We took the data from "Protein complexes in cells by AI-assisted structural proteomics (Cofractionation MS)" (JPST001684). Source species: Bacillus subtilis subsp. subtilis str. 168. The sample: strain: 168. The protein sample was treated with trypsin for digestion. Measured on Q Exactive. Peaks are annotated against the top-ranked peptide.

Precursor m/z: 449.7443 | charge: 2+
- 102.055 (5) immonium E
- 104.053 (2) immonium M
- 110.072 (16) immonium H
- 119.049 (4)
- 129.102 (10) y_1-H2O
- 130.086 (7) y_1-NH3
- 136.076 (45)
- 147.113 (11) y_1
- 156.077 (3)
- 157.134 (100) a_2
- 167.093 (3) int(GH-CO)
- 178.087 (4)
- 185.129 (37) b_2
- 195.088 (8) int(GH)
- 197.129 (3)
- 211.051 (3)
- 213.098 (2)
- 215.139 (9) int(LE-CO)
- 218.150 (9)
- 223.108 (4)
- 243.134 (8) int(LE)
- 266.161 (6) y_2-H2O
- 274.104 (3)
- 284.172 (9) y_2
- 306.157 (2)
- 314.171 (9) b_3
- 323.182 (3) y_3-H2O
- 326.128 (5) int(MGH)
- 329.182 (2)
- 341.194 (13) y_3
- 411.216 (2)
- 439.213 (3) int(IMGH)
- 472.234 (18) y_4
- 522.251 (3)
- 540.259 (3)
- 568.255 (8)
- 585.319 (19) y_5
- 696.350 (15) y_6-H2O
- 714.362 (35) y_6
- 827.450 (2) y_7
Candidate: ALEIMGHK
Confidence: very strong, 99%
Modifications: none
Calculated monoisotopic mass: 897.4742 Da
Precursor error: -0.2 ppm
Matched intensity: 78%
Backbone bonds with an ion: 7 of 7
Protein match: Aspartate ammonia-lyase (ansB, P26899)
Position in protein: 118-125
Taxon: Bacillus subtilis
Neutral mass: 897.474 Da
Order taken from the database: none